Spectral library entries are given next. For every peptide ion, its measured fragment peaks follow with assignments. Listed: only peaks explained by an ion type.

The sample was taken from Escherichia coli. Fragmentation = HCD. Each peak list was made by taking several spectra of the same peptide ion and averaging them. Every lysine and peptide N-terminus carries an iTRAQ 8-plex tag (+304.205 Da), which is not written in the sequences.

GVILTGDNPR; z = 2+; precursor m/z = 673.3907
157.11 3 y1-H2O
158.09 12 y1-NH3
175.12 63 y1
255.15 60 y2-NH3
272.17 42 y2
305.21 25 cleaved tag
362.23 81 b1
369.19 25 y3-NH3
386.22 100 y3
433.31 30 a2
461.30 61 b2
546.39 4 a3
558.27 12 y5
574.39 35 b3
659.31 17 y6
687.47 16 b4
772.40 28 y7
885.48 39 y8
960.56 22 b7
984.55 13 y9
1074.62 8 b8
Conf.: 99%

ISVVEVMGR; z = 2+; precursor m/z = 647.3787
102.06 12 immonium E
104.05 16 immonium M
158.09 22 y1-NH3
175.12 58 y1
215.12 17 y2-NH3
232.14 12 y2
286.18 6 SVV internal
287.14 5 y5-H2O++
305.21 33 cleaved tag
328.19 12 VVE internal
346.16 15 y3-NH3
363.18 12 y3
386.21 4 y7-H2O++
390.30 15 a1
415.22 14 SVVE internal
418.30 57 b1
445.23 4 y4-NH3
462.25 32 y4
487.32 9 b2-H2O
505.33 16 b2
586.39 6 b3-H2O
591.30 17 y5
604.40 15 b3
638.38 5 p-H2O++
690.37 22 y6
703.47 10 b4
789.43 16 y7
832.51 21 b5
876.47 100 y8
931.58 7 b6
Conf.: 99%

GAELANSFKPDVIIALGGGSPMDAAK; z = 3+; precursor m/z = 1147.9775
213.09 15 PD internal
305.21 62 cleaved tag
312.16 31 PDV internal
344.13 19 PMD internal
362.23 39 b1
405.28 15 a2
425.24 17 PDVI internal
433.27 35 b2
451.32 100 y1
522.36 43 y2
534.32 12 a3
562.32 64 b3
593.39 80 y3
675.40 43 b4
708.42 16 y4
746.44 39 b5
763.95 96 b9++
860.48 25 b6
869.99 98 b11++
919.53 72 b12++
936.52 57 y6
947.51 19 b7
976.06 70 b13++
1023.56 14 y7
1032.60 43 b14++
1068.12 48 b15++
1076.58 17 b8-H2O
1077.56 11 b8-NH3
1094.59 19 b8
1137.60 22 y9
1194.62 72 y10
1307.69 33 y11
1308.69 40 y11 iso1
1378.74 39 y12
1491.81 17 y13
1492.82 19 y13 iso1
1526.88 25 b9
1703.97 13 y15
1916.07 23 y17
Conf.: 99%

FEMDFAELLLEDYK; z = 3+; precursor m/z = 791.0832
102.06 36 immonium E
104.05 30 immonium M
136.08 45 immonium Y
305.21 21 cleaved tag
348.16 11 FAE internal
358.16 4 LED internal
451.32 76 y1
581.32 23 b2
614.38 39 y2
712.37 7 b3
729.41 28 y3
730.40 13 y3 iso1
827.39 57 b4
840.43 5 y4-H2O
858.45 43 y4
971.54 21 y5
974.45 38 b5
1045.50 32 b6
1174.54 100 b7
1287.63 29 b8
Conf.: 99%